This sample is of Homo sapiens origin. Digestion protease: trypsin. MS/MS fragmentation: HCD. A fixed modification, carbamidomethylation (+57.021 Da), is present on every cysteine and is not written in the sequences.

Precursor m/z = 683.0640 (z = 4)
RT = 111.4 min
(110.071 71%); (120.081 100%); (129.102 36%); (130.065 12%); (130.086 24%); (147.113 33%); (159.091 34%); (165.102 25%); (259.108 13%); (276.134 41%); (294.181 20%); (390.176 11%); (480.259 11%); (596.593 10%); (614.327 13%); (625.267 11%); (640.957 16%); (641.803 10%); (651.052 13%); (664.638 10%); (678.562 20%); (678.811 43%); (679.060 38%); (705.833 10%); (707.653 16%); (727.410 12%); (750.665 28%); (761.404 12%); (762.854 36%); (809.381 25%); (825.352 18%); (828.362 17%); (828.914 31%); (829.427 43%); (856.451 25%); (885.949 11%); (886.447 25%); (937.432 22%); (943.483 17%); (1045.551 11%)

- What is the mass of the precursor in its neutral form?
  First m/z − 1.00728, then × 4: 2728.227 Da.

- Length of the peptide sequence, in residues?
  22 amino acid residues.

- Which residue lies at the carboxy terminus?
  K, lysine.

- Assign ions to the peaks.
  147.113 -> y1 +K | 294.181 -> y2 +F | 480.259 -> y3 +W | 809.381 -> y6 +AEE | 937.432 -> y7 +Q | 825.352 -> y13(2+) | 625.267 -> y15(3+) +SH | 614.327 -> b5 | 727.410 -> b6 +L | 856.451 -> b7 +E | 943.483 -> b8 +S | 641.803 -> b11(2+) +HSD | 705.833 -> b12(2+) +Q | 762.854 -> b13(2+) +N | 640.957 -> b16(3+) +MHQ | 664.638 -> b17(3+) +A | 707.653 -> b18(3+) +E | 750.665 -> b19(3+) +E | 129.102 -> y1-18 | 130.086 -> y1-17 | 678.562 -> prec-18(4+) | 678.811 -> prec-17(4+) | 110.071 -> immonium H | 120.081 -> immonium F | 159.091 -> immonium W | 679.060 -> prec-17(4+)+i

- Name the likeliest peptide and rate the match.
  EIRSQLESHSDQNMHQAEEWFK
Certainty: very strong
Other contenders: none close

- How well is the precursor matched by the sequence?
  Taking 683.0648 as the calculated m/z, the error equals -1.1 ppm.